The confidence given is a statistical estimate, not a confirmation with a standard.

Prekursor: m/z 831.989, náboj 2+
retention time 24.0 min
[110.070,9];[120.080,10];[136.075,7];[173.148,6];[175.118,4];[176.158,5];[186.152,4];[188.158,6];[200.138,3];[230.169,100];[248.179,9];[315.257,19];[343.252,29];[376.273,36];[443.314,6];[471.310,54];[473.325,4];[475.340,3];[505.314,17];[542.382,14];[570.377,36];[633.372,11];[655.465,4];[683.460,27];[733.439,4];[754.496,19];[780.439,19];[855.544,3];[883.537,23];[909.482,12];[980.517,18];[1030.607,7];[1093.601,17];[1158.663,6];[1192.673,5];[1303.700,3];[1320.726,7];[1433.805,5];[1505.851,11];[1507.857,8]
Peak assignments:
376.27 y(1)
505.31 y(2)
633.37 y(3)
780.44 y(4)
909.48 y(5)
980.52 y(6)
1093.60 y(7)
1192.67 y(8)
1320.73 y(9)
343.25 b(1)
471.31 b(2)
570.38 b(3)
683.46 b(4)
754.50 b(5)
883.54 b(6)
1030.61 b(7)
1158.66 b(8)
1303.70 y(9)-17
315.26 a(1)
443.31 a(2)
542.38 a(3)
655.47 a(4)
855.54 a(6)
120.08 imm(F)
230.17 intact tag
Potential peptides:
#1 (+229.16)-LQVLAEFQEK(+229.16) | 0.99
Modified residues: a TMT 6/10/11-plex tag on the N-terminus and a TMT 6/10/11-plex tag on K10
Theoretical neutral mass: 1661.9758 Da
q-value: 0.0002
Neutral mass: 1661.963 Da
Order not fixed by the main ion series: none

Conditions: Proteins were subjected to digestion with trypsin. Fragmentation was carried out by HCD.